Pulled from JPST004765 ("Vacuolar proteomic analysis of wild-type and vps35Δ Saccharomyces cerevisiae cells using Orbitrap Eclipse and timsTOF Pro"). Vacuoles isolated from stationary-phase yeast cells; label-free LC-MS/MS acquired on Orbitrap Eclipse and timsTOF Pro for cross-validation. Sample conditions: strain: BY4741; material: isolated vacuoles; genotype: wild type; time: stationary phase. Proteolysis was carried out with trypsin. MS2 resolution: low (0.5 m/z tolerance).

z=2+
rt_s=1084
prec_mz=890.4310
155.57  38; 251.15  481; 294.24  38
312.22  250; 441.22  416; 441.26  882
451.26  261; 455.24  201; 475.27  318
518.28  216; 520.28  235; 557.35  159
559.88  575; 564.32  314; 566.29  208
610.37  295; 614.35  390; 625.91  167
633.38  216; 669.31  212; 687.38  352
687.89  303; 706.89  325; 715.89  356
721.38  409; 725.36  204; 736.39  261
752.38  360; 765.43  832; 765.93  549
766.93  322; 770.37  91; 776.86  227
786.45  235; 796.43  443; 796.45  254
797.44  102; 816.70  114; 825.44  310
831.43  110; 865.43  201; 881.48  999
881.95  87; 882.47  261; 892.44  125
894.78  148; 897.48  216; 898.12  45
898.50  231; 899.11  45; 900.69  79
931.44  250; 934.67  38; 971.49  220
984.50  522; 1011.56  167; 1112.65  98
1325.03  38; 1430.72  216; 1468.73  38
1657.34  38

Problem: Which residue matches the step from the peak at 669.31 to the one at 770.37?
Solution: Taking the difference yields 101.06, in agreement with threonine (T), residue mass 101.05.

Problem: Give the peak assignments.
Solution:
y_2 312.22
y_3 441.26
y_6 796.43
y_7 897.48
y_11^2 687.38
y_12 1430.72
y_12^2 715.89
y_13^2 765.43
b_2 251.15
b_6 669.31
b_7 770.37
b_9 984.50
b_13 1468.73
y_2-H2O 294.24
b_7-H2O 752.38
b_8-H2O 865.43
prec-H2O^2 881.48

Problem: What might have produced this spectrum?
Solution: SYVGFDTITNQIEHR, 0.99

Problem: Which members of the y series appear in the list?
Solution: y2, y3, y6, y7, y11, y12 and y13.

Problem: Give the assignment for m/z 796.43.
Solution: The signal at m/z 796.43 is annotated y_6: the last 6 residues (NQIEHR), charge 1+.